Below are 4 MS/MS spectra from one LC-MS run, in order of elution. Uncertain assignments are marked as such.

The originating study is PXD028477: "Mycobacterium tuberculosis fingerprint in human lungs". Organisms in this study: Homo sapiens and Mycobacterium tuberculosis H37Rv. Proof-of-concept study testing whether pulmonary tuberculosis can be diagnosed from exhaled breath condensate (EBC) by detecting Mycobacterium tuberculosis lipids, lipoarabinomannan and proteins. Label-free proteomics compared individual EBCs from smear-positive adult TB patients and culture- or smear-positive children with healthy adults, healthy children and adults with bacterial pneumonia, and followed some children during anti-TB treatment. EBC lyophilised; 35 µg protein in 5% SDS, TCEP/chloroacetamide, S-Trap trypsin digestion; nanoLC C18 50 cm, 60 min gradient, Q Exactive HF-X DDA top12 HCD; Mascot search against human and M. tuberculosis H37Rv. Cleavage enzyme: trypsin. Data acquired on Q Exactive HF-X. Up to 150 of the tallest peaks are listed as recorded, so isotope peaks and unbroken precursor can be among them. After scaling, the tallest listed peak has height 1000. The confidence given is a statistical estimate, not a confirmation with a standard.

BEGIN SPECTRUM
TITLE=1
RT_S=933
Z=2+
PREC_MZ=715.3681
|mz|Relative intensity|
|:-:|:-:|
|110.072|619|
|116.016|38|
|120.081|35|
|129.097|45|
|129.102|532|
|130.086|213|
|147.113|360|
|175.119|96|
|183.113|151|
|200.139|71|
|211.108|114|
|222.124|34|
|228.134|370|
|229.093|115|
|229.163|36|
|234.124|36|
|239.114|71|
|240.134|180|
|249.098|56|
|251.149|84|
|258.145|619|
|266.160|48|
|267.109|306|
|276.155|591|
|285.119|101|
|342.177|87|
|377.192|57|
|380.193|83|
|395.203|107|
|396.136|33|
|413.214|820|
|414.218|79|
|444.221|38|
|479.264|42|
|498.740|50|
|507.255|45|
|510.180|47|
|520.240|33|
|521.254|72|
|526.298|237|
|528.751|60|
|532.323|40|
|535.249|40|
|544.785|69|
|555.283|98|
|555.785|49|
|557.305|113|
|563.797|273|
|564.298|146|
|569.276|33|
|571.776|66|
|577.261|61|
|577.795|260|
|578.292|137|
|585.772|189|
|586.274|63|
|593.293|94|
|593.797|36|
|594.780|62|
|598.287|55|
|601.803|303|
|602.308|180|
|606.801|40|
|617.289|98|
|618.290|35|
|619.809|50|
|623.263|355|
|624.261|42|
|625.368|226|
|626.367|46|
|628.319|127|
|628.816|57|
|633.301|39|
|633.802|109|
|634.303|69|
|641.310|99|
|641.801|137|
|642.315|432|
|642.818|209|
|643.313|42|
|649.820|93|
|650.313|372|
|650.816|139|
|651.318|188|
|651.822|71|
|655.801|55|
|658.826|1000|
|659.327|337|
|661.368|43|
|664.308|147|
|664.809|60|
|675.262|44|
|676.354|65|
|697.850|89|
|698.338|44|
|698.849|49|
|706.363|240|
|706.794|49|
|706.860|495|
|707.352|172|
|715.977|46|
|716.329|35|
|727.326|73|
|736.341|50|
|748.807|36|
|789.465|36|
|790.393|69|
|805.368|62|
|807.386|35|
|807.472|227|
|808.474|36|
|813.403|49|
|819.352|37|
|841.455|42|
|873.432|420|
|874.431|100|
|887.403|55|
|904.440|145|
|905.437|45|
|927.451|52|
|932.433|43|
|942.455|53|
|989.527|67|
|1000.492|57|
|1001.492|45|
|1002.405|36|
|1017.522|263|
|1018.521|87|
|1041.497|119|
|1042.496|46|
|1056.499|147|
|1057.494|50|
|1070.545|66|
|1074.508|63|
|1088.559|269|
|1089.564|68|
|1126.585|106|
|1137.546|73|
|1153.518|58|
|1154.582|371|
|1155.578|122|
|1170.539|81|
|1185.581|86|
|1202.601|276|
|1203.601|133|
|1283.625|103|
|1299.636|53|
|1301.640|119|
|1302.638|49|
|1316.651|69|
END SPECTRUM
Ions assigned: y1 = 147.113; y2 = 276.155; y6 = 805.368; y7 = 904.440; y8 = 1017.522; y9 = 1088.559; y9^2 = 544.785; y10 = 1202.601; y10^2 = 601.803; y11 = 1301.640; b2 = 228.134; b3 = 342.177; b4 = 413.214; b5 = 526.298; b6 = 625.368; b10 = 1154.582; b11 = 1283.625; y1-H2O = 129.102; y1-NH3 = 130.086; y2-H2O = 258.145; y7-NH3 = 887.403; y8-NH3 = 1000.492; y9-H2O = 1070.545; y10-NH3 = 1185.581; y10-NH3^2 = 593.293; y11-H2O^2 = 642.315; b2-NH3 = 211.108; b4-H2O = 395.203; b10-NH3 = 1137.546; a2 = 200.139; a10 = 1126.585; precursor-H2O^2 = 706.363; precursor-NH3^2 = 706.860; b4 iso1 = 414.218; y10-NH3^2 iso1 = 593.797; y10^2 iso1 = 602.308; b6 iso1 = 626.367; y11-H2O^2 iso1 = 642.818; y7 iso1 = 905.437; y8-NH3 iso1 = 1001.492; y8 iso1 = 1018.521; y9 iso1 = 1089.564; b10 iso1 = 1155.578; y10 iso1 = 1203.601; y11 iso1 = 1302.638
Candidate: QVNAIVDEVE[Carbamidomethyl]EK
Match probability: 15%
Alternatives: QVNAIVDE[Carbamidomethyl]VEEK 15%; QVNAIVD[Carbamidomethyl]EVEEK 10%
Observed mass: 1428.722 Da

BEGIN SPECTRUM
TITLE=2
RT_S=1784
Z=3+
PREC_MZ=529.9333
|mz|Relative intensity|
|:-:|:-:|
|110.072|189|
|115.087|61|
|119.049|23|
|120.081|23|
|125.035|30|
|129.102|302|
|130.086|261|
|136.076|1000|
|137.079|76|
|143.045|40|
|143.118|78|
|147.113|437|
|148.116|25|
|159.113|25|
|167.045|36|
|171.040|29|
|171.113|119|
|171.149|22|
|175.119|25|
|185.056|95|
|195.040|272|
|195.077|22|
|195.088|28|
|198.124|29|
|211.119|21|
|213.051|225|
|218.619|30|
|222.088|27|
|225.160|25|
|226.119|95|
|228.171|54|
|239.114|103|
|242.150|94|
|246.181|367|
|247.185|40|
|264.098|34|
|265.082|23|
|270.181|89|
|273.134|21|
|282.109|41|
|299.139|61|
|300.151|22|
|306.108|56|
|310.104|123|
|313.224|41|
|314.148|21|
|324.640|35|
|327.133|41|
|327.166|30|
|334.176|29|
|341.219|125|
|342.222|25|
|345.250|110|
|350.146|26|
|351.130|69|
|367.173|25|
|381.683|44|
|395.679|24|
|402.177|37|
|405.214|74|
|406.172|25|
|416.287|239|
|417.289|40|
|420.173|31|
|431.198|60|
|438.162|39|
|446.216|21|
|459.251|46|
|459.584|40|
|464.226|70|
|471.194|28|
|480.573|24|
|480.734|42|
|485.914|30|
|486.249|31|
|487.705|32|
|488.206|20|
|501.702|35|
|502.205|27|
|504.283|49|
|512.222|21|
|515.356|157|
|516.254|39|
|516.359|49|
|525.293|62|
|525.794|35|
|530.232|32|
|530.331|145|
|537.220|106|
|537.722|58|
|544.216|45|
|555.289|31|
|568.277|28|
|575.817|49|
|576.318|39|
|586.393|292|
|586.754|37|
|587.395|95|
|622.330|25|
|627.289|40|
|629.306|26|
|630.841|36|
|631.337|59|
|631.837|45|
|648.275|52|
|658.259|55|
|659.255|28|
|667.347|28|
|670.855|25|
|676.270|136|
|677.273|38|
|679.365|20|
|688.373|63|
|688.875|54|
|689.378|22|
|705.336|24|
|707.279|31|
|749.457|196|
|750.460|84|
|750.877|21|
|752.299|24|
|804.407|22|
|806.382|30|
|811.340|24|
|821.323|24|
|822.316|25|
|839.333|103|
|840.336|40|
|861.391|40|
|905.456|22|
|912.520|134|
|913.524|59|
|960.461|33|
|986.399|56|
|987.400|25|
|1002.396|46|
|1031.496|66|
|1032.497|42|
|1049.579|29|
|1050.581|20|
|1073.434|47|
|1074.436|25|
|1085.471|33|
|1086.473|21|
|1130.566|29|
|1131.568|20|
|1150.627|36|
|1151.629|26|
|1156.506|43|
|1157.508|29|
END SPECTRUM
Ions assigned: y1 = 147.113; y2 = 246.181; y3 = 345.250; y4 = 416.287; y5 = 515.356; y6 = 586.393; y7 = 749.457; y8 = 912.520; y9 = 1049.579; y9^2 = 525.293; y10 = 1150.627; y10^2 = 575.817; y12^2 = 688.373; y12^3 = 459.251; b2 = 213.051; b3 = 310.104; b4 = 438.162; b6 = 676.270; b7 = 839.333; b7^2 = 420.173; b8 = 1002.396; b8^2 = 501.702; b9 = 1073.434; b9^2 = 537.220; b10^2 = 586.754; y1-H2O = 129.102; y1-NH3 = 130.086; y2-H2O = 228.171; y11-H2O^2 = 630.841; y11-NH3^2 = 631.337; y12-H2O^2 = 679.365; b2-H2O = 195.040; b6-H2O = 658.259; b7-H2O = 821.323; a2 = 185.056; a3 = 282.109; a6 = 648.275; a7 = 811.340; internal-AV-CO = 143.118; internal-AV = 171.113; internal-N[Ammonia-loss]P = 195.077; internal-PQ-CO = 198.124; internal-TH-CO = 211.119; internal-PQ = 226.119; internal-TH = 239.114; internal-AVA = 242.150; internal-VAV = 270.181; internal-YY-CO = 299.139; internal-YY = 327.133; internal-PQT = 327.166; internal-YAV = 334.176; internal-AVAV = 341.219; internal-QTH = 367.173; internal-THY = 402.177; internal-YAVA = 405.214; internal-PQTH = 464.226; internal-PQTHY = 627.289; imm H = 110.072; imm Y = 136.076; imm Y iso1 = 137.079; y1 iso1 = 148.116; y2 iso1 = 247.185; internal-AVAV iso1 = 342.222; y4 iso1 = 417.289; y12^3 iso1 = 459.584; b8^2 iso1 = 502.205; y5 iso1 = 516.359; y9^2 iso1 = 525.794; b9^2 iso1 = 537.722; y10^2 iso1 = 576.318; y6 iso1 = 587.395; y11-NH3^2 iso1 = 631.837; b6 iso1 = 677.273; y12^2 iso1 = 688.875; y12^2 iso2 = 689.378; y7 iso1 = 750.460; b7 iso1 = 840.336; y8 iso1 = 913.524; y9 iso1 = 1050.581; b9 iso1 = 1074.436; y10 iso1 = 1151.629
Candidate: DN[Ammonia-loss]PQTHYYAVAVVK
Match probability: 70%
Observed mass: 1586.778 Da

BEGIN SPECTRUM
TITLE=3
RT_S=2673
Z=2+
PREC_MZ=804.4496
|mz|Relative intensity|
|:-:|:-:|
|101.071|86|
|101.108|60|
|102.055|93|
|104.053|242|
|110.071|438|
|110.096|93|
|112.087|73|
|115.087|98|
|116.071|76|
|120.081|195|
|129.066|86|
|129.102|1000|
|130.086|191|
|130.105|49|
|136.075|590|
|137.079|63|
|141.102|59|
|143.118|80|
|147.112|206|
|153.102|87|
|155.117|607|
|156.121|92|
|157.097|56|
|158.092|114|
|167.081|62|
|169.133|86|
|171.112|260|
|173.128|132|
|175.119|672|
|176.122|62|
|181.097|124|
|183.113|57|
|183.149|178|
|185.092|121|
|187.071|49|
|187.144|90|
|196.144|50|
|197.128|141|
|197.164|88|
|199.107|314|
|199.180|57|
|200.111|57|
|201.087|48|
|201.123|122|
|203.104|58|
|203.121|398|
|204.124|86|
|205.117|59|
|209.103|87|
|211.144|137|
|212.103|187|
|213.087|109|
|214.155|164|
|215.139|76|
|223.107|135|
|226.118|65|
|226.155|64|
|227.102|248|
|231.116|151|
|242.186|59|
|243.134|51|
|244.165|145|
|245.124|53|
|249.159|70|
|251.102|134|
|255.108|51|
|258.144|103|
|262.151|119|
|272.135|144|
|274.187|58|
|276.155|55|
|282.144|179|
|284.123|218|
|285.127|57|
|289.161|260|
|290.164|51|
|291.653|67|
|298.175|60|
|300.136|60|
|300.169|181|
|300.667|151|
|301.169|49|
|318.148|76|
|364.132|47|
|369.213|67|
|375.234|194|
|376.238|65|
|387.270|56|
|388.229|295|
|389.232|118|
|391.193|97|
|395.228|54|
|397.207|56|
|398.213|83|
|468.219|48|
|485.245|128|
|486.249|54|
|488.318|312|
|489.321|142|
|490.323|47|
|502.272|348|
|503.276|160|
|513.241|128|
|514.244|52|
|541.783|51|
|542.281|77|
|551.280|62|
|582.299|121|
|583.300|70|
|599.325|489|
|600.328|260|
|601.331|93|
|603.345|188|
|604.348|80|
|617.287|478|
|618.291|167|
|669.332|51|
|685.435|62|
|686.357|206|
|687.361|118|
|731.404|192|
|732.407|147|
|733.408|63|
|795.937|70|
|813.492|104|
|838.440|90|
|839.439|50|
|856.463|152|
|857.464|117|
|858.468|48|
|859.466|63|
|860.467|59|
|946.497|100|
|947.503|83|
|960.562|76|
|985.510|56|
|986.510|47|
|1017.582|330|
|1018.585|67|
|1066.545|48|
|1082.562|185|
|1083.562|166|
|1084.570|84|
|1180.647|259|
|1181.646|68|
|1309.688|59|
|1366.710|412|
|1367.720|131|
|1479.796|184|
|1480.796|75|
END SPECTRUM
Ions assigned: y1 = 175.119; y2 = 274.187; y3 = 387.270; y6 = 685.435; y7 = 813.492; y8 = 960.562; y9 = 1017.582; y10 = 1180.647; y11 = 1309.688; y12 = 1366.710; y13 = 1479.796; b2 = 242.186; y1-NH3 = 158.092; a1 = 101.108; precursor-NH3^2 = 795.937; imm Q = 101.071; imm E = 102.055; imm R-NH3 = 112.087; imm F = 120.081; imm Y = 136.075; imm Y iso1 = 137.079; y1 iso1 = 176.122; y9 iso1 = 1018.585; y10 iso1 = 1181.646; y12 iso1 = 1367.720; y13 iso1 = 1480.796
Candidate: KLGEYGFQNALIVR
Match probability: 99%
Elemental formula: C74H118N20O20 | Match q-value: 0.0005 | Organism: Bos taurus | Observed mass: 1606.885 Da

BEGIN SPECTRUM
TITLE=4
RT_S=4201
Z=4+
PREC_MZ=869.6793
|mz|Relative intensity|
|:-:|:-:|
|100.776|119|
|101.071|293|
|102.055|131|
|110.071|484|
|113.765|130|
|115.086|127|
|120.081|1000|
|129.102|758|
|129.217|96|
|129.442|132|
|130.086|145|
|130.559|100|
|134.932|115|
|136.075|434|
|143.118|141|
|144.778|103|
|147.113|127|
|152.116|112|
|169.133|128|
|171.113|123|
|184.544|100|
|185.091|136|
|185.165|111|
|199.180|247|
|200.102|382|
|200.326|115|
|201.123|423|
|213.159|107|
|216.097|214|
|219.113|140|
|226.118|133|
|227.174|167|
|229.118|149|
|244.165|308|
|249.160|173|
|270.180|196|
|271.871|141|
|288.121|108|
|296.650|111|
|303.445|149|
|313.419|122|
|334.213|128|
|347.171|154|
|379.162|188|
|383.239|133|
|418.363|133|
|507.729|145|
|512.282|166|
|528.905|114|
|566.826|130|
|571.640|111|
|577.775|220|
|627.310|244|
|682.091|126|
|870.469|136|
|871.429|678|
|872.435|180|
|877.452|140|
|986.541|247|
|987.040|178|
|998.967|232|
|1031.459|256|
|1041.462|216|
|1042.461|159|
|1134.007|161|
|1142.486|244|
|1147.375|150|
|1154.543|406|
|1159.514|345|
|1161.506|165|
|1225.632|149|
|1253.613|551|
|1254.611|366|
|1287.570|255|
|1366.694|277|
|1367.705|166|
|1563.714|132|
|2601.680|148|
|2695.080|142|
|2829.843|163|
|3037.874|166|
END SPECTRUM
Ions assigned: y1 = 147.113; y3 = 383.239; y4 = 512.282; y5 = 627.310; y7 = 871.429; y8 = 1031.459; y9 = 1159.514; y10 = 1287.570; y12 = 1563.714; y16^2 = 998.967; b2 = 229.118; b9 = 1041.462; b10 = 1154.543; b10^2 = 577.775; b11 = 1253.613; b12 = 1366.694; y1-H2O = 129.102; y1-NH3 = 130.086; y9-NH3 = 1142.486; a2 = 201.123; internal-LG-CO = 143.118; internal-LG = 171.113; internal-LV-CO = 185.165; internal-LI-CO = 199.180; internal-LV = 213.159; internal-SQ = 216.097; internal-AF = 219.113; internal-LI = 227.174; internal-GLV = 270.180; internal-SQY = 379.162; imm Q = 101.071; imm E = 102.055; imm H = 110.071; imm F = 120.081; imm Y = 136.075; y7 iso1 = 872.435; b9 iso1 = 1042.461; b11 iso1 = 1254.611; b12 iso1 = 1367.705
Candidate: DLGEEHFK[Formyl]GLVLIAFSQYLQQC[Carbamidomethyl]PFDEHVK
Match probability: 90%
Elemental formula: C159H235N39O47S | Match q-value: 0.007 | Organism: Bos taurus | Observed mass: 3474.688 Da